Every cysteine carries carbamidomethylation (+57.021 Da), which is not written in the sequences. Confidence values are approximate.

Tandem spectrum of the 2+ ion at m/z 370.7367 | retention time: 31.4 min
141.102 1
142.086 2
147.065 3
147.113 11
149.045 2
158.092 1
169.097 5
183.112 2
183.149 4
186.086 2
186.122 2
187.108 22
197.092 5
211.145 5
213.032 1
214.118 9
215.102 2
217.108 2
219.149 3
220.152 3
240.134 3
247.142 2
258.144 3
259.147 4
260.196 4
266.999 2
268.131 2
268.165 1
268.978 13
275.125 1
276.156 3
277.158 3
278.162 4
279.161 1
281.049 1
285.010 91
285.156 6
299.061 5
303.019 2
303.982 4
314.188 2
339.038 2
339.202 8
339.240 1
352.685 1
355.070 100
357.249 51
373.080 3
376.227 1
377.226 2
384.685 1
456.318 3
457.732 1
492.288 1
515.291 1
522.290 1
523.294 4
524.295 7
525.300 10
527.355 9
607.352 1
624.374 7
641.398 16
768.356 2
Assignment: VNAVPLK (prob. 0.99)
Modifications: none
Theoretical neutral mass: 739.4592 Da
Explained intensity: 27%
Bond coverage: 6 of 6
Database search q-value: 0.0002
Protein match: Guanine nucleotide-binding protein G(I)/G(S)/G(T) subunit beta-3b isoform X1 (gnb3b, A0AC58HXX6)
Location: 90-96
Protein's organism: Danio rerio
Order not fixed by the main ion series: none
Fragment ions: 147.113 is y1; 186.122 is a2; 197.092 is b2-17; 214.118 is b2; 220.152 is y4-17^2; 260.196 is y2; 268.131 is b3-17; 268.165 is int. AVP; 285.156 is b3; 339.240 is y3-18; 357.249 is y3; 456.318 is y4; 527.355 is y5; 624.374 is y6-17; 641.398 is y6

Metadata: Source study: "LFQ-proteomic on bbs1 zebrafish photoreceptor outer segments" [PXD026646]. The sample was sourced from Danio rerio. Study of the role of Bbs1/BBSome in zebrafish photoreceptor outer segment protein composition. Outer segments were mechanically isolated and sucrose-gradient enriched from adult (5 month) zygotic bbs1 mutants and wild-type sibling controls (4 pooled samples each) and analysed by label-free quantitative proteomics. Experimental condition: material: photoreceptor outer segments (retina); genotype: bbs1 knockout; time: adult, 5 months; extract: sucrose gradient enriched outer segments. The protein sample was treated with trypsin for digestion. Note that the data were acquired on Q Exactive HF with HCD fragmentation.